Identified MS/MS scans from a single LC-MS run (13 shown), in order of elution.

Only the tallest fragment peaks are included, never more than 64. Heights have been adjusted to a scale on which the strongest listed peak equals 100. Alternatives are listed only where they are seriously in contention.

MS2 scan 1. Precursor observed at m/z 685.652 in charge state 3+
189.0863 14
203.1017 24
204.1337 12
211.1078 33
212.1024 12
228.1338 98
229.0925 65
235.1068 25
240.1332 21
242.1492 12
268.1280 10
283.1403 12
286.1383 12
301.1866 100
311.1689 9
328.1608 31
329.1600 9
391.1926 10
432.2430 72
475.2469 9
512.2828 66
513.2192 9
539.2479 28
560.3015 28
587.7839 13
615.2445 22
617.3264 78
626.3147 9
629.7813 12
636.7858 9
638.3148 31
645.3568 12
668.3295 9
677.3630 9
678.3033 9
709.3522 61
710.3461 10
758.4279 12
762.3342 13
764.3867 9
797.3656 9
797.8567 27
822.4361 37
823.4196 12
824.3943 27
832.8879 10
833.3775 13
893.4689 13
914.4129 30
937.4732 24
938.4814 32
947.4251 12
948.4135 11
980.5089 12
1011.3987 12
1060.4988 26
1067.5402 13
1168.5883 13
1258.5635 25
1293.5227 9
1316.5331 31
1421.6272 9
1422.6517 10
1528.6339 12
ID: VQYAATYGSDSERDPNPGK
Match confidence: fairly high, 90%
Molecular formula: C87H131N25O33
Calculated mass: 2053.9341 Da
Backbone bonds with an ion: 8 of 18
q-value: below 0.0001
Protein match: Dienelactone hydrolase domain-containing protein (PHATRDRAFT_46214, B7G0H0)
Fragment assignments:
- y3, 301.1866
- b2, 228.1338
- y5, 512.2828
- b2-NH3, 211.1078
- y17^2, 914.4129
- y12, 1258.5635
- y2, 204.1337
- y12^2, 629.7813
- b3, 391.1926
- y13, 1421.6272
- y15^2, 797.3656

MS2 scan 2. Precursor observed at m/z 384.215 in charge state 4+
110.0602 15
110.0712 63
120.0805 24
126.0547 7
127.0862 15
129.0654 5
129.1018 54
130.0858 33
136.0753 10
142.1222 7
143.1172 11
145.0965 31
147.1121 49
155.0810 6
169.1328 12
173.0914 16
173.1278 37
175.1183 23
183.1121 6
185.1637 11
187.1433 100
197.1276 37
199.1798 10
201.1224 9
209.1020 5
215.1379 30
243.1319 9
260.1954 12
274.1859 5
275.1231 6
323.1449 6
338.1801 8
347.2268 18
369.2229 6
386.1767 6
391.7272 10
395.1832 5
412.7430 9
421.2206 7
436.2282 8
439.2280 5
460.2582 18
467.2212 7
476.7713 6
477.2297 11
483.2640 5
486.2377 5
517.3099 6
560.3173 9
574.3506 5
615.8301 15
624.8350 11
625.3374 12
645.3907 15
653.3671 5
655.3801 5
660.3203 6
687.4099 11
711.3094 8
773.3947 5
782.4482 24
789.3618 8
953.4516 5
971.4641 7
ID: ATIESLHHANISIK
Match confidence: high, 99%
Molecular formula: C67H112N20O21
Calculated mass: 1532.8311 Da
Backbone bonds with an ion: 10 of 13
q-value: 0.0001
Protein match: Plasma membrane ATPase (ATPase2-3A, B7GE53)
Fragment assignments:
- Imm-H, 110.0712
- y1-H2O, 129.1018
- y1, 147.1121
- y1-NH3, 130.0858
- a2, 145.0965
- y7, 782.4482
- y8^2, 460.2582
- y3, 347.2268
- b2, 173.0914
- y11-H2O^2, 615.8301
- y6, 645.3907
- y2, 260.1954
- y11^2 13C, 625.3374
- y11^2, 624.8350
- y7^2, 391.7272
- y10^2, 560.3173
- int SLH, 338.1801
- int HANI, 436.2282
- int ESLH, 467.2212
- int HAN, 323.1449
- b2-H2O, 155.0810
- y5, 574.3506

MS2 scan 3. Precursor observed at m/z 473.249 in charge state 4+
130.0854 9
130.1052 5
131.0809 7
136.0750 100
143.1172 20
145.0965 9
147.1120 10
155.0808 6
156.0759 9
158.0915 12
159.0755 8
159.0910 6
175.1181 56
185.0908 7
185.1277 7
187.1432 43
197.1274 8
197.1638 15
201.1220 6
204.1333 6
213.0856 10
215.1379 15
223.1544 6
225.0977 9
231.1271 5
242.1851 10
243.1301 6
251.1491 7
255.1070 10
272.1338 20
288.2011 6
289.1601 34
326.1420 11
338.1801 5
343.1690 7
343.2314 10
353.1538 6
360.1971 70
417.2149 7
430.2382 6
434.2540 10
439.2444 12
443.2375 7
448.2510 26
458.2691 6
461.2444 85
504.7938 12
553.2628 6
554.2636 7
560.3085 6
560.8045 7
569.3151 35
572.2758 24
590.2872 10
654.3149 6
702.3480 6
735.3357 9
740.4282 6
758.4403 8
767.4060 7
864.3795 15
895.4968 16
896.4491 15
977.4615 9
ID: KITINTSHIEYETANR
Match confidence: high, 99%
Molecular formula: C81H132N24O28
Calculated mass: 1888.9643 Da
Backbone bonds with an ion: 11 of 15
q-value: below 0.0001
Protein match: Elongation factor Tu, chloroplastic (PTTT1_LOCUS30744, A0A8J9TQC8)
Fragment assignments:
- Imm-Y, 136.0750
- y4, 461.2444
- y3, 360.1971
- y1, 175.1181
- int IT-CO, 187.1432
- b10^2, 569.3151
- y2, 289.1601
- b8^2, 448.2510
- y5-H2O, 572.2758
- y2-NH3, 272.1338
- b8, 895.4968
- int IT, 215.1379
- y7-H2O, 864.3795
- y1-NH3, 158.0915
- b8-H2O^2, 439.2444
- b9^2, 504.7938
- int TSH, 326.1420
- b3, 343.2314
- y5, 590.2872
- b2, 242.1851
- int SH, 225.0977
- y8-H2O, 977.4615
- y6-H2O, 735.3357
- b7, 758.4403
- int IT-H2O, 197.1274
- y3-NH3, 343.1690
- y4-H2O, 443.2375
- int HI, 251.1491
- b10-NH3^2, 560.8045
- int HI-CO, 223.1544
- b7-H2O, 740.4282
- b10-H2O^2, 560.3085
- y4^2, 231.1271
- int SHI, 338.1801

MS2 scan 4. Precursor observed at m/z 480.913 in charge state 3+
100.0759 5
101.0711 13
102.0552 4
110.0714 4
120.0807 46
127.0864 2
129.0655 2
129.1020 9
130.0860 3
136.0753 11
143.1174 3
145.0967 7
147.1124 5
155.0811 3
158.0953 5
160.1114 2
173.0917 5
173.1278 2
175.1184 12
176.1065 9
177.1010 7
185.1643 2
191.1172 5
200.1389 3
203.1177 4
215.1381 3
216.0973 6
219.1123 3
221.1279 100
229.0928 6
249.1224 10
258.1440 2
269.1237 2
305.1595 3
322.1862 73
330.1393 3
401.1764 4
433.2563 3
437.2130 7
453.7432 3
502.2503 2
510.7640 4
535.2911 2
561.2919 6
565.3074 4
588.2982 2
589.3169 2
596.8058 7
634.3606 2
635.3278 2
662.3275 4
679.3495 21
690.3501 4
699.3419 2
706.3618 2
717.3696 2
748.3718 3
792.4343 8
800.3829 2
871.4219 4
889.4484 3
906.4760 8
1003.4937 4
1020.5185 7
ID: TFATNNINKDFR
Match confidence: high, 99%
Molecular formula: C63H97N19O20
Calculated mass: 1439.7157 Da
Backbone bonds with an ion: 10 of 11
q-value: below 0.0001
Protein match: Ribosomal eL28/Mak16 domain-containing protein (PTTT1_LOCUS44588, A0A8J9SD54)
Fragment assignments:
- a2, 221.1279
- y2, 322.1862
- Imm-F, 120.0807
- y5, 679.3495
- y1, 175.1184
- b2, 249.1224
- y7, 906.4760
- y6, 792.4343
- y3, 437.2130
- y8, 1020.5185
- y10^2, 596.8058
- int AT-CO, 145.0967
- int NN, 229.0928
- int TN, 216.0973
- y9^2, 561.2919
- int AT, 173.0917
- y5-NH3, 662.3275
- y4, 565.3074
- int ATNN, 401.1764
- y8-NH3, 1003.4937
- y8^2, 510.7640
- y3^2, 219.1123
- int TNN, 330.1393
- int AT-H2O, 155.0811
- y7-NH3, 889.4484
- y2-NH3, 305.1595
- y7^2, 453.7432
- y10-NH3^2, 588.2982
- y8-NH3^2, 502.2503

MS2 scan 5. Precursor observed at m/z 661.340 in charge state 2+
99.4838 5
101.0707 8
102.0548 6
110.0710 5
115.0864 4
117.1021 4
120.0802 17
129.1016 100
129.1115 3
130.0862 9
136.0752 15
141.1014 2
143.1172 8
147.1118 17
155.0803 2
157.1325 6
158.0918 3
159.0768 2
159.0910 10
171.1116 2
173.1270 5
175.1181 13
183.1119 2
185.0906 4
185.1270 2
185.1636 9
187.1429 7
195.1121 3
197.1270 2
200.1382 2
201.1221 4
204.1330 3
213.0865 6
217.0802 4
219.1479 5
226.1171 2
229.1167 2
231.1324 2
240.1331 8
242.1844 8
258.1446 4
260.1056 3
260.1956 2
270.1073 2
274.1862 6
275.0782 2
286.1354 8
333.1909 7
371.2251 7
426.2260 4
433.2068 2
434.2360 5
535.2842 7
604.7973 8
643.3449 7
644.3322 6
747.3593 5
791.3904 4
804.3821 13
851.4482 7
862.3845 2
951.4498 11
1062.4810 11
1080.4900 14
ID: IKEFGPDTTWK
Match confidence: high, 99%
Molecular formula: C62H92N14O18
Calculated mass: 1320.6714 Da
Backbone bonds with an ion: 9 of 10
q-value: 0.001
Fragment assignments:
- y1-H2O, 129.1016
- Imm-F, 120.0802
- y1, 147.1118
- y9, 1080.4900
- y7, 804.3821
- y9-H2O, 1062.4810
- y8, 951.4498
- Imm-W, 159.0910
- y1-NH3, 130.0862
- b2, 242.1844
- y10^2, 604.7973
- y2, 333.1909
- b3, 371.2251
- y4, 535.2842
- Imm-E, 102.0548
- y3, 434.2360
- y6, 747.3593
- int GPD, 270.1073

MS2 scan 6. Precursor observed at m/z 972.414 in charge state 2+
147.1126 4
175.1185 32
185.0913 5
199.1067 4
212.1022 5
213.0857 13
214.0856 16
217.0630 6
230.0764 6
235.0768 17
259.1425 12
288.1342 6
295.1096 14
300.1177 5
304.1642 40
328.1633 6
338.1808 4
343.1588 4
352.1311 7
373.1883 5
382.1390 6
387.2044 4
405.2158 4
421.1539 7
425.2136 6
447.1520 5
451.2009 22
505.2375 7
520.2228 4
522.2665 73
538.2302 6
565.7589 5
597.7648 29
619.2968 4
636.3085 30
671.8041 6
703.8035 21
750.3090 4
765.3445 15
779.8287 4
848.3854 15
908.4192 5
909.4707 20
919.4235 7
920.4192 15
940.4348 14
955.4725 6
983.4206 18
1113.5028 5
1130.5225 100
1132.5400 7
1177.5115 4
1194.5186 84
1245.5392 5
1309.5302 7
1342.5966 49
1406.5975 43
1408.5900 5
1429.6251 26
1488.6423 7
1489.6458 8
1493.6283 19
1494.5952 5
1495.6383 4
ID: VGFM[Oxidation]SPDPNAM[Oxidation]ENPSYR
Match confidence: high, 99%
Molecular formula: C82H122N22O29S2
Calculated mass: 1942.8189 Da
Backbone bonds with an ion: 12 of 16
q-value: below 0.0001
Protein match: peptide-methionine (S)-S-oxide reductase (PHATRDRAFT_17362, B7FP23)
Fragment assignments:
- y10-CH4SO, 1130.5225
- y10, 1194.5186
- y4, 522.2665
- y12-CH4SO, 1342.5966
- y12, 1406.5975
- b3, 304.1642
- y1, 175.1185
- y5, 636.3085
- y10^2, 597.7648
- y13-CH4SO, 1429.6251
- b4, 451.2009
- y12^2, 703.8035
- y13, 1493.6283
- y8, 983.4206
- y7-CH4SO, 848.3854
- y6, 765.3445
- int FM[Oxidation], 295.1096
- int PD, 213.0857
- y8-CH4SO, 919.4235
- y4-NH3, 505.2375
- int GFM[Oxidation], 352.1311
- y11, 1309.5302
- y3, 425.2136
- int FM[Oxidation]S, 382.1390
- b5, 538.2302
- y12-CH4SO^2, 671.8041
- int M[Oxidation]SPD, 447.1520
- int PN, 212.1022
- int SP, 185.0913
- y11-CH4SO, 1245.5392
- int SPD, 300.1177
- b4-CH4SO, 387.2044
- b5-H2O, 520.2228
- b7, 750.3090
- y2, 338.1808

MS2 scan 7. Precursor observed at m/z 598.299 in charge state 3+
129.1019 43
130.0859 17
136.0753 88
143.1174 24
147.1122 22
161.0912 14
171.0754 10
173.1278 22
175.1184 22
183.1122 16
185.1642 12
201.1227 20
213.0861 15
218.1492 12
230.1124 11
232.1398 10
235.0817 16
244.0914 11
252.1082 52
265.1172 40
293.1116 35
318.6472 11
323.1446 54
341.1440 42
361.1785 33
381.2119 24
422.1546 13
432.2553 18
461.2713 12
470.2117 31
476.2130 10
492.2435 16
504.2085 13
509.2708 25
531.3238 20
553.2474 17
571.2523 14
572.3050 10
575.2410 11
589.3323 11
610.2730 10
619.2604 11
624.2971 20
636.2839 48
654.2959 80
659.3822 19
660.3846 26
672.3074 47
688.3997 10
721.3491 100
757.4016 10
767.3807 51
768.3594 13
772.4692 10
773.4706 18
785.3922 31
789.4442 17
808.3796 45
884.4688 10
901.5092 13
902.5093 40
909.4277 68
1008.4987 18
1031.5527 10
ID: NHAFTTIVTSPDQYAK
Match confidence: high, 99%
Molecular formula: C80H121N21O26
Calculated mass: 1791.8792 Da
Backbone bonds with an ion: 13 of 15
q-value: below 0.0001
Protein match: MGS-like domain-containing protein (PHATRDRAFT_23429, B7GBN9)
Fragment assignments:
- y6, 721.3491
- Imm-Y, 136.0753
- b6-H2O, 654.2959
- y8, 909.4277
- b3, 323.1446
- b2, 252.1082
- b7-H2O, 767.3807
- b6, 672.3074
- y7, 808.3796
- y1-H2O, 129.1019
- int PDQ, 341.1440
- y6^2, 361.1785
- b7, 785.3922
- b4, 470.2117
- y4, 509.2708
- y3, 381.2119
- y1, 147.1122
- y5, 624.2971
- y2-NH3, 201.1227
- y9, 1008.4987
- b5-H2O, 553.2474
- y1-NH3, 130.0859
- b2-NH3, 235.0817
- y4-NH3, 492.2435
- int PD, 213.0861
- b7-NH3, 768.3594
- int PDQY, 504.2085
- y2, 218.1492
- int DQ, 244.0914
- int PDQYA, 575.2410
- a7, 757.4016
Apparently also in the isolation window: YEELQVTVGR, 2+, precursor 597.31. Ions: y1 175.1184, y2 232.1398, b2 293.1116, b3 422.1546, y4 432.2553, y5 531.3238, y6 659.3822, y7 772.4692, y8 901.5092

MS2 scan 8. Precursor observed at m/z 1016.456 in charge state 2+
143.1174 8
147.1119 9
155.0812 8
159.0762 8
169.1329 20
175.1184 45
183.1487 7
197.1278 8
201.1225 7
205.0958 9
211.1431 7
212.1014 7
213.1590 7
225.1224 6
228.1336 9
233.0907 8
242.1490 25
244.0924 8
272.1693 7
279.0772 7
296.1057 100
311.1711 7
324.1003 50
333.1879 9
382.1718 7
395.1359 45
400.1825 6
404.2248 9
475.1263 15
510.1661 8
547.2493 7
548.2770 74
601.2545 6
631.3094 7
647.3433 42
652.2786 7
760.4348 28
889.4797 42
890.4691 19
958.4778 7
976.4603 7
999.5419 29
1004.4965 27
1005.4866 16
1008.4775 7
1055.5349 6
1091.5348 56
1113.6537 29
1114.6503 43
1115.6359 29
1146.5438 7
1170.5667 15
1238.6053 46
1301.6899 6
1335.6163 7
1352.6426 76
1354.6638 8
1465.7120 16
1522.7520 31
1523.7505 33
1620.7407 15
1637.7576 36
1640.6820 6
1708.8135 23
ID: C[Carbamidomethyl]YADGLNFSDELVGSAASR
Match confidence: high, 99%
Molecular formula: C85H130N24O32S
Calculated mass: 2030.9004 Da
Backbone bonds with an ion: 15 of 18
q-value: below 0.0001
Protein match: PsbP C-terminal domain-containing protein (PTTT1_LOCUS44859, A0A8J9T4G4)
Fragment assignments:
- a2, 296.1057
- y13, 1352.6426
- y6, 548.2770
- y11, 1091.5348
- b2, 324.1003
- y12, 1238.6053
- b3, 395.1359
- y1, 175.1184
- y9, 889.4797
- y7, 647.3433
- y16, 1637.7576
- y15 13C, 1523.7505
- y15, 1522.7520
- y8, 760.4348
- y10, 1004.4965
- y17, 1708.8135
- y14, 1465.7120
- y16-NH3, 1620.7407
- int LN, 228.1336
- y3, 333.1879
- y4, 404.2248
- int ADG, 244.0924
- int SA, 159.0762
- b4, 510.1661
- y13-NH3, 1335.6163
- int LV, 213.1590
- int DGLN, 400.1825

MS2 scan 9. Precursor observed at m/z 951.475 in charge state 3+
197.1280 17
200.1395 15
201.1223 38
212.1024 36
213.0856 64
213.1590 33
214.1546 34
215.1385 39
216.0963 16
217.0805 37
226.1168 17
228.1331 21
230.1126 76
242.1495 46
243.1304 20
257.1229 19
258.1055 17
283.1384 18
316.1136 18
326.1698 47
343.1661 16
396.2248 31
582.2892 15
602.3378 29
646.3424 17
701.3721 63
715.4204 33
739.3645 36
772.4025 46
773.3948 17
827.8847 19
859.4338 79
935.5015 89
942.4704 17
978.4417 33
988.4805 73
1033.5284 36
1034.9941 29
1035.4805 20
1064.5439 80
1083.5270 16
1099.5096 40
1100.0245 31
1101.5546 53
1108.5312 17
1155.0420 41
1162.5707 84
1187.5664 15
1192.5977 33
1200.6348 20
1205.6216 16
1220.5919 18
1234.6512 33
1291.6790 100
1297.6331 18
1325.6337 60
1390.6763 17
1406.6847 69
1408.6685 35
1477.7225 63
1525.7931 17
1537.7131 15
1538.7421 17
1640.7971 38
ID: LATQLQELDEAYADGGLEGYINNAKR
Match confidence: fairly high, 90%
Molecular formula: C123H194N34O44
Calculated mass: 2851.3988 Da
Backbone bonds with an ion: 12 of 25
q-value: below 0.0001
Protein match: UTP-monosaccharide-1-phosphate uridylyltransferase (PTTT1_LOCUS11130, A0A8J9S4W7)
Fragment assignments:
- y12, 1291.6790
- y8, 935.5015
- y9, 1064.5439
- y13, 1406.6847
- y14, 1477.7225
- y24-H2O^2, 1325.6337
- y21-NH3^2, 1155.0420
- y20^2, 1099.5096
- y15, 1640.7971
- y14^2, 739.3645
- y18^2, 978.4417
- y6, 715.4204
- y11, 1234.6512
- b4-H2O, 396.2248
- y5, 602.3378
- y19^2, 1034.9941
- int GGL, 228.1331
- int DEA, 316.1136
- y12^2, 646.3424

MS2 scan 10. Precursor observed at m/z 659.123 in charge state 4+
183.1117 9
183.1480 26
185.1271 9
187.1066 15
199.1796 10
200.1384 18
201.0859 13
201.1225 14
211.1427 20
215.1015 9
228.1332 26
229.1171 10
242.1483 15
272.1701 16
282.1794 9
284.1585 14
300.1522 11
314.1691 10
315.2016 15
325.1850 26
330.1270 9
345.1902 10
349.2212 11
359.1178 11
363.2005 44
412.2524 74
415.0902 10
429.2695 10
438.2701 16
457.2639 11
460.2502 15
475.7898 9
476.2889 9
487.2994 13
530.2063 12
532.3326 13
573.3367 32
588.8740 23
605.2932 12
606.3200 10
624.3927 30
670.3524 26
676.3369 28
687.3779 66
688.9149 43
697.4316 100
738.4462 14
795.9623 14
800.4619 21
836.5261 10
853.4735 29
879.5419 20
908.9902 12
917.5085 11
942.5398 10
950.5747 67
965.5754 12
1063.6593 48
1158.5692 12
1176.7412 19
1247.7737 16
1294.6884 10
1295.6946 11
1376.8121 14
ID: KYAPLNLQDDVEALIATRPLPPAK
Match confidence: high, 99%
Molecular formula: C120H197N31O35
Calculated mass: 2632.4588 Da
Backbone bonds with an ion: 16 of 23
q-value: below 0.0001
Protein match: Glutathione peroxidase (PHATRDRAFT_50476, B7GE81)
Fragment assignments:
- y4, 412.2524
- y9, 950.5747
- b6, 687.3779
- y10, 1063.6593
- b3, 363.2005
- y13^2, 688.9149
- b5, 573.3367
- y12^2, 624.3927
- y16^2, 853.4735
- int PLN, 325.1850
- int PL-CO, 183.1480
- b6-NH3, 670.3524
- int LN, 228.1332
- y11^2, 588.8740
- b7, 800.4619
- y8, 879.5419
- int PL, 211.1427
- y11, 1176.7412
- y2-H2O, 200.1384
- int PLNL, 438.2701
- y12, 1247.7737
- int LQ, 242.1483
- y3, 315.2016
- b4, 460.2502
- int DV-CO, 187.1066
- y2-NH3, 201.1225
- y14^2, 738.4462
- y13, 1376.8121
- y15^2, 795.9623
- int EA, 201.0859
- y10^2, 532.3326
- y17-NH3^2, 908.9902
- b10, 1158.5692
- int VEA, 300.1522
- y17^2, 917.5085
- int QDD, 359.1178
- b3-H2O, 345.1902
- int EAL, 314.1691
- int VE, 229.1171
- int AL, 185.1271
- y9^2 13C, 476.2889
- int DV, 215.1015
- int DDV, 330.1270
- int APL, 282.1794
- y9^2, 475.7898

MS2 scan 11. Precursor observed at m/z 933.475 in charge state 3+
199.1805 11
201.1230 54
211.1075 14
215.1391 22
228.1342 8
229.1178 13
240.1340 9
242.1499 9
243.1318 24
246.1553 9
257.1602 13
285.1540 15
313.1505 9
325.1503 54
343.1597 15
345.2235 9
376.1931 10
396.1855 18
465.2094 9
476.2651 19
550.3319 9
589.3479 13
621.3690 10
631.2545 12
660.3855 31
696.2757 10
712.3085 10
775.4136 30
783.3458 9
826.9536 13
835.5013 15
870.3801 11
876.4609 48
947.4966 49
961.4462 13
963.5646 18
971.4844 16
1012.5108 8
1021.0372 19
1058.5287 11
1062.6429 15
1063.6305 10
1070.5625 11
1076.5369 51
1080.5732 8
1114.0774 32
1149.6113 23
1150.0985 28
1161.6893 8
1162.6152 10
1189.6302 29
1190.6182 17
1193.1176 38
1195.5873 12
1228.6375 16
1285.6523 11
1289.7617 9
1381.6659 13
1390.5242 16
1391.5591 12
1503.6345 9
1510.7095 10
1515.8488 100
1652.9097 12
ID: EVNASASVVC[Carbamidomethyl]EHPEQVVQTLAYVIR
Match confidence: high, 99%
Molecular formula: C121H196N34O40S
Calculated mass: 2797.4069 Da
Backbone bonds with an ion: 17 of 24
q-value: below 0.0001
Protein match: YtoQ family protein (PHATRDRAFT_46550, B7G1L9)
Fragment assignments:
- y13, 1515.8488
- b3-H2O, 325.1503
- a2, 201.1230
- y21^2, 1193.1176
- y19^2, 1114.0774
- y20^2, 1149.6113
- int TL, 215.1391
- y17^2, 1021.0372
- b4-H2O, 396.1855
- y8, 963.5646
- y16^2, 971.4844
- y22^2, 1228.6375
- int VNA, 285.1540
- y9, 1062.6429
- b3, 343.1597
- y7, 835.5013
- b2-H2O, 211.1075
- b2, 229.1178
- y14^2, 826.9536
- y14, 1652.9097
- y23^2, 1285.6523
- y18^2, 1070.5625
- y5, 621.3690
- y4, 550.3319
- y11, 1289.7617
- y10, 1161.6893
- int QV, 228.1342
- y17-NH3^2, 1012.5108

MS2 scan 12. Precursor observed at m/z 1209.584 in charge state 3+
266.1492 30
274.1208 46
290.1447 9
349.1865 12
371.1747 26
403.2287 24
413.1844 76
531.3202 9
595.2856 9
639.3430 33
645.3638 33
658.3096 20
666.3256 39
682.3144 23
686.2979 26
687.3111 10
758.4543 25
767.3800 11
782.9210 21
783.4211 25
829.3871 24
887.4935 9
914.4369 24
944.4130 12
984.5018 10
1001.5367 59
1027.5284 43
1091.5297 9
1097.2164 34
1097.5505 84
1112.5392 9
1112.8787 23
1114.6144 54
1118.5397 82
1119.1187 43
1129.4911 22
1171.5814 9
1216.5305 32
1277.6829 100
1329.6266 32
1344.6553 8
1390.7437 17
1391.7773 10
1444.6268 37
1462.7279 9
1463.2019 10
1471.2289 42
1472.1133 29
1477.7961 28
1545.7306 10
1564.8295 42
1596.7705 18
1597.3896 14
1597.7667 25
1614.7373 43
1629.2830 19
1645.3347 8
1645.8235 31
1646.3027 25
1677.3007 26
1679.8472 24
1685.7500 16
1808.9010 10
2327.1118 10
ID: C[Carbamidomethyl]LPPAM[Oxidation]PGVTFLSGGTSEEDSSIYLNEINKIDR
Match confidence: high, 99%
Molecular formula: C156H248N40O55S2
Calculated mass: 3625.7280 Da
Backbone bonds with an ion: 19 of 32
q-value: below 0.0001
Protein match: Fructose-bisphosphate aldolase (FbaC5, B7GE67)
Fragment assignments:
- y10, 1277.6829
- y31^3, 1118.5397
- int PPAM[Oxidation], 413.1844
- y8, 1001.5367
- y9, 1114.6144
- b2, 274.1208
- y27^2, 1471.2289
- y13, 1564.8295
- y5, 645.3638
- y10^2, 639.3430
- int PPA, 266.1492
- y12, 1477.7961
- b3, 371.1747
- b6, 686.2979
- y31^2, 1677.3007
- y13^2 13C, 783.4211
- y6, 758.4543
- y14, 1679.8472
- y3, 403.2287
- y13^2, 782.9210
- y11, 1390.7437
- y8-NH3, 984.5018
- y15, 1808.9010
- y21, 2327.1118
- y27-NH3^2, 1462.7279
- y4, 531.3202
- y7, 887.4935
- y2, 290.1447
- y24^2, 1344.6553

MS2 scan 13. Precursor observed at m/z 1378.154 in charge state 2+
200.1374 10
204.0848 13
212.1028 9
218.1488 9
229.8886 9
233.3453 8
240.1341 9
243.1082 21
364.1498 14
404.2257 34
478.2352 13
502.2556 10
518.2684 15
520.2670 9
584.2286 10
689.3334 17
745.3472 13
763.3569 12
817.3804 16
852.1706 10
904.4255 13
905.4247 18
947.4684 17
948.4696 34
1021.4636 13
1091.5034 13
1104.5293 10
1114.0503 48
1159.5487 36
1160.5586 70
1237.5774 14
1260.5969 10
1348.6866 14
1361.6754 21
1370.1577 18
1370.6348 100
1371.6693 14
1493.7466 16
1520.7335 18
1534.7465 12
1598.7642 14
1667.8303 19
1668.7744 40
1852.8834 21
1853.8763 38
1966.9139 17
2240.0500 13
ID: GGPFGDLFRPDNFVFGQSGAGNNWAK
Match confidence: fairly high, 90%
Molecular formula: C126H175N35O36
Calculated mass: 2754.2939 Da
Backbone bonds with an ion: 9 of 25
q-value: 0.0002
Fragment assignments:
- b11, 1159.5487
- y3, 404.2257
- int AGN, 243.1082
- b9, 947.4684
- y6, 689.3334
- y8, 817.3804
- y4, 518.2684
- y9, 904.4255
- y2-H2O, 200.1374
- y20-NH3^2, 1104.5293
- b3, 212.1028
- y2, 218.1488

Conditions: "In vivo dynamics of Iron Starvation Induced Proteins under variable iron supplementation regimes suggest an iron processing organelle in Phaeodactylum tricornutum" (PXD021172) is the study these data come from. organism=Phaeodactylum tricornutum. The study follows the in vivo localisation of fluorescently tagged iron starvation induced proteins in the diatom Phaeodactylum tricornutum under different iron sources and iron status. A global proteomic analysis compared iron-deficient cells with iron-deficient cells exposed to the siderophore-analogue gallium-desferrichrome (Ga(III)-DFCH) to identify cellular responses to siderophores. Conditions of this sample: material: cells. Protease for the digest: trypsin. Note that the instrument was Q Exactive Plus.